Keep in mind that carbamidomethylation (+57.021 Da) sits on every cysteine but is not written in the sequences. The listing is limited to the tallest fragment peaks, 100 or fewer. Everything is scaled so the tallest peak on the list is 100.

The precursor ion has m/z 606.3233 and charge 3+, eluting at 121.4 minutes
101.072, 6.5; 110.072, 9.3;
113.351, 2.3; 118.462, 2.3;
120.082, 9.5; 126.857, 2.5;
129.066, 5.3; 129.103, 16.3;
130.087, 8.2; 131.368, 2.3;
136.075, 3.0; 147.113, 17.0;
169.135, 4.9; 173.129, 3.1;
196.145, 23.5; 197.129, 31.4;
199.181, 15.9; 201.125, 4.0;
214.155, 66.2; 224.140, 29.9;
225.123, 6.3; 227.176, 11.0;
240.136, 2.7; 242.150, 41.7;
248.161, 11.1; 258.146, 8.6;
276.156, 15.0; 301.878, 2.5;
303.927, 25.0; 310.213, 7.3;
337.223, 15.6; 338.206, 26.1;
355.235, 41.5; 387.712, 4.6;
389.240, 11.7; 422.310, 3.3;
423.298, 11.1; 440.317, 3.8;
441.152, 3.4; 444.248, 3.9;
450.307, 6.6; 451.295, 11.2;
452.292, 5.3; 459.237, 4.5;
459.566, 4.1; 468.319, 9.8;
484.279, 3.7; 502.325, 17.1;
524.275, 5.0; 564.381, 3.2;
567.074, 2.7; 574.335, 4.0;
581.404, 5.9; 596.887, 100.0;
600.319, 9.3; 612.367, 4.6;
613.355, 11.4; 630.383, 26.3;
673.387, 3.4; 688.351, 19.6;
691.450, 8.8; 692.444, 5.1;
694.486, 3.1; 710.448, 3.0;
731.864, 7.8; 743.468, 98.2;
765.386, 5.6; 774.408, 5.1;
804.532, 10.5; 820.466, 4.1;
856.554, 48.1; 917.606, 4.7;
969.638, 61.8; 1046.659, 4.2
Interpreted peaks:
147.113	y1
248.161	y2
524.275	y4
774.408	y6
387.712	y6++
444.248	y7++
688.351	y11++
731.864	y12++
242.150	b2
355.235	b3
129.103	y1-H2O
130.087	y1-NH3
224.140	b2-H2O
225.123	b2-NH3
337.223	b3-H2O
338.206	b3-NH3
765.386	b7-H2O
101.072	a1
214.155	a2
600.319	precursor-H2O+++
110.072	immonium H
120.082	immonium F
Proposed peptides:
1. QLLSPEDFLHLFETK (confidence 99%)
Precursor error: +4.1 ppm | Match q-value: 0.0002 | Protein: GTP-binding protein 10 (Gtpbp10, Q8K013) | Position in protein: 295-309 | Organism: Mus musculus
Probable co-eluting peptide: QLLILQLLEK [z=2] - y2 276.156, y3 389.240, b4 468.319, y4 502.325, b5 581.404, y5 630.383, y6 743.468, y7 856.554, y8 969.638

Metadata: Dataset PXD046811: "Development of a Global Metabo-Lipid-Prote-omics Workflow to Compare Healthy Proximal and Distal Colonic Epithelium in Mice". Sample: Mus musculus. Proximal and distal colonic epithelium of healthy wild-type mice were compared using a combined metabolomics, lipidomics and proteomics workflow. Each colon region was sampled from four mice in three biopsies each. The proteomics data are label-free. The sample: genotype: wild type; health: healthy. Peptides were generated by digestion with trypsin. The fragmentation method was HCD, and the measurements were made on Q Exactive HF-X.